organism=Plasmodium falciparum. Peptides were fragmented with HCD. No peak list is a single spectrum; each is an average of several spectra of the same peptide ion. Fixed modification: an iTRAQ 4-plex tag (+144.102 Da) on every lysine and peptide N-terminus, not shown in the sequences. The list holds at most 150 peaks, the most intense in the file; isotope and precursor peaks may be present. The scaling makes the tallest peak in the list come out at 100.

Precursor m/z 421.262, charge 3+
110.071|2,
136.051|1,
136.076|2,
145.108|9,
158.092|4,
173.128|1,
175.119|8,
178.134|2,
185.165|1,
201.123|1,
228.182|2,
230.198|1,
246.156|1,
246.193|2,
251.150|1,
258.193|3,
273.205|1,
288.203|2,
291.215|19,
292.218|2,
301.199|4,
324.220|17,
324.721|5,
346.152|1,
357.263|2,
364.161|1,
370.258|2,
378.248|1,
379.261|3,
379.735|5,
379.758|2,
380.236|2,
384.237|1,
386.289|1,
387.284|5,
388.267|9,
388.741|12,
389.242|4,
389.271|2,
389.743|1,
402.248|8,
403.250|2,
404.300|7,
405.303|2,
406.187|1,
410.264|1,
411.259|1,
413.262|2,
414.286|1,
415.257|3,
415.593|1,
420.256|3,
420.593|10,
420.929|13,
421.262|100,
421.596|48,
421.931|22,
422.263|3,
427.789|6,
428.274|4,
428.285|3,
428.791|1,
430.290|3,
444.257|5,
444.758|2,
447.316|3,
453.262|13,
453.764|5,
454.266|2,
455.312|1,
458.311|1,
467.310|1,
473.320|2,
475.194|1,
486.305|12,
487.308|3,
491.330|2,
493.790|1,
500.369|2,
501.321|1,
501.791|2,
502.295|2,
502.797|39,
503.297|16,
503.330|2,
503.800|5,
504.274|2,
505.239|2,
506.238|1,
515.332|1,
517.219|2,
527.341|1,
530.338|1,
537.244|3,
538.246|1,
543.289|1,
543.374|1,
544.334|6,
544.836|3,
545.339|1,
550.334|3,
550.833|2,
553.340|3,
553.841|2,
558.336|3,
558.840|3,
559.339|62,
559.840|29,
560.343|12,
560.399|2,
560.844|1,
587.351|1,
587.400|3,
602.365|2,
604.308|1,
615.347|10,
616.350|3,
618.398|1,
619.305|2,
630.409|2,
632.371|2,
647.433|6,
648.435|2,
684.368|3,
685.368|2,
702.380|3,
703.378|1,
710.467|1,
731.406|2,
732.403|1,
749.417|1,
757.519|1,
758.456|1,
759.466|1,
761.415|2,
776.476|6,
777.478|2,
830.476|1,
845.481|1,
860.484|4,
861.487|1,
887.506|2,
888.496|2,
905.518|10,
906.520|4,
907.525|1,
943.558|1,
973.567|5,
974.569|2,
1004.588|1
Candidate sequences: {"LVEESLKR": "very high"}
Modifications: only the fixed ones
Elemental formula: C50[13C]6H100N14[15N]2O16
Calculated monoisotopic mass: 1260.7645 Da
Intensity explained: 58%
Cleavages seen: 7 of 7
Stretches of unproven order: none
Fragment annotation:
ion	m/z
p^3	421.262
p^3 13C	421.596
y7^2	502.797
p^3 13C2	421.931
y4^2	324.220
y7^2 13C	503.297
y6^2	453.262
b3	486.305
y5^2	388.741
y6	905.518
b4	615.347
whole tag	145.108
y1	175.119
y4	647.433
y5	776.476
b7^2	544.334
y7^2 13C2	503.800
y6-H2O^2	444.257
y6^2 13C	453.764
y5-H2O^2	379.735
y4^2 13C	324.721
y5^2 13C	389.242
y6 13C	906.520
y1-NH3	158.092
b1	258.193
b3 13C	487.308
p-H2O^3	415.257
p^3 13C3	422.263
b5-H2O	684.368
y2	447.316
b4 13C	616.350
b7^2 13C	544.836
b5	702.380
y2-NH3	430.290
y6-H2O^2 13C	444.758
y3	560.399
b5-H2O 13C	685.368
y4-NH3	630.409
y4 13C	648.435
b2	357.263
internal SLK	473.320
internal ESLK	602.365
y6-NH3	888.496
y5-H2O^2 13C	380.236
y5 13C	777.478
y6-H2O	887.506
y6^2 13C2	454.266
internal SL-CO	173.128
y7	1004.588
a3	458.311
a1	230.198
y3-NH3	543.374
internal LK	386.289
a4	587.351
y6 13C2	907.525
y5^2 13C2	389.743
p-H2O^3 13C	415.593
internal SLK-H2O	455.312
y7-H2O^2	493.790
b7^2 13C2	545.339
b5 13C	703.378
internal SL	201.123